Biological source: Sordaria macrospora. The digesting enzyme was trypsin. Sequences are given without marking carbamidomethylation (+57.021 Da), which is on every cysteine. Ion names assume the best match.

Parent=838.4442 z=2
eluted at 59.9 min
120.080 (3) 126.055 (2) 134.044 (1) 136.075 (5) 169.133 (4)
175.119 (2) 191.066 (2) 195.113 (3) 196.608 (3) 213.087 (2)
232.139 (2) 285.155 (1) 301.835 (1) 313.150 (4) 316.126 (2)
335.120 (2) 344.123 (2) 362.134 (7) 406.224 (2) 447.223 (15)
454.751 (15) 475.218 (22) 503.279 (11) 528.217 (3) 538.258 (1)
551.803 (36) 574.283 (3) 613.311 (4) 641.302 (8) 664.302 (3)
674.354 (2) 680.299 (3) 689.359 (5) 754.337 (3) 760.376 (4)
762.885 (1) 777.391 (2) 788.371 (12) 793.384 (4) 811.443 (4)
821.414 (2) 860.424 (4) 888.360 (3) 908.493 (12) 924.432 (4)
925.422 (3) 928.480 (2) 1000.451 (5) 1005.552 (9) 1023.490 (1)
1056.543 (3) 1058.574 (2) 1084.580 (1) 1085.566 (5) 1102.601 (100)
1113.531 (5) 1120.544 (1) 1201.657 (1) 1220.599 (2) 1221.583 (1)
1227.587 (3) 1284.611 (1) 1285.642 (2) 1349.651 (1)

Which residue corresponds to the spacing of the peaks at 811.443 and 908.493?
Spacing 97.050 -> proline (P), residue mass 97.053.

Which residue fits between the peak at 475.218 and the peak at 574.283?
For a gap of 99.065, the match is valine (V), with residue mass 99.068.

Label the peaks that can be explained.
Y immonium (136.075), y1 (175.119), int. PP (195.113), b3-H2O (344.123), b3 (362.134), y7 2+ (406.224), a4 (447.223), y8 2+ (454.751), b4 (475.218), y9 2+ (503.279), y10 2+ (551.803), b5 (574.283), y7 (811.443), y8 (908.493), y9 (1005.552), y10-H2O (1084.580), y10-NH3 (1085.566), y10 (1102.601), y11 (1201.657)

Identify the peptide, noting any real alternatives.
(pyro)-QSYLVPPPPTVTTHR, very high, 99%

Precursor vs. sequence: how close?
The calculated m/z is 838.4438, so the error is +0.5 ppm.